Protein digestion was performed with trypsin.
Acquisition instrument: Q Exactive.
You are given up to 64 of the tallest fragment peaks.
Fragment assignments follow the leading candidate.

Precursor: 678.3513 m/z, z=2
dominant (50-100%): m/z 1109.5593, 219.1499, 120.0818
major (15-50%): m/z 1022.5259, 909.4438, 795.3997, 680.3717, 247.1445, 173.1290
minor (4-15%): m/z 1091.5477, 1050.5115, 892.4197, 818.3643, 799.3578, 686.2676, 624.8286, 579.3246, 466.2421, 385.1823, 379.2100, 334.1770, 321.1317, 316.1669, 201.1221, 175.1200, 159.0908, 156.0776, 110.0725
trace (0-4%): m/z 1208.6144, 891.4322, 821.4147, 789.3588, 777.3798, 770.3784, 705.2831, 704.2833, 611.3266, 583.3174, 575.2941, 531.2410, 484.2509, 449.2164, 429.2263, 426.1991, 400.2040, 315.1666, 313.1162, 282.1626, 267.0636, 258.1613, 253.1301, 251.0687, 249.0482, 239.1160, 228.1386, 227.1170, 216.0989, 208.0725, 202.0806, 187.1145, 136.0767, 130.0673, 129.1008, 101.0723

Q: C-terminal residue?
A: R = arginine.

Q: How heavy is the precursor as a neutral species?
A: 1354.688 Da, calculated as (m/z − 1.00728) × 2.

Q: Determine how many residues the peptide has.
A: It has 12 residues.

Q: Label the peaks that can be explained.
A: F immonium (120.0818), internal SL-CO (173.1290), y1 (175.1200), internal SL (201.1221), a2 (219.1499), b2 (247.1445), internal SLN (315.1666), b3-H2O (316.1669), b3 (334.1770), y3 (379.2100), y4-NH3 (449.2164), y4 (466.2421), y5 (579.3246), y6 (680.3717), b7 (777.3798), y7 (795.3997), y8-H2O (891.4322), y8-NH3 (892.4197), y8 (909.4438), y9 (1022.5259), y10-H2O (1091.5477), y10 (1109.5593)

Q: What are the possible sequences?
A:
- FVSLNDTISGFR (99%)

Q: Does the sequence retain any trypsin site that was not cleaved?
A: None.

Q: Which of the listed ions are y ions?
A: y1, y3, y4, y5, y6, y7, y8, y9 and y10.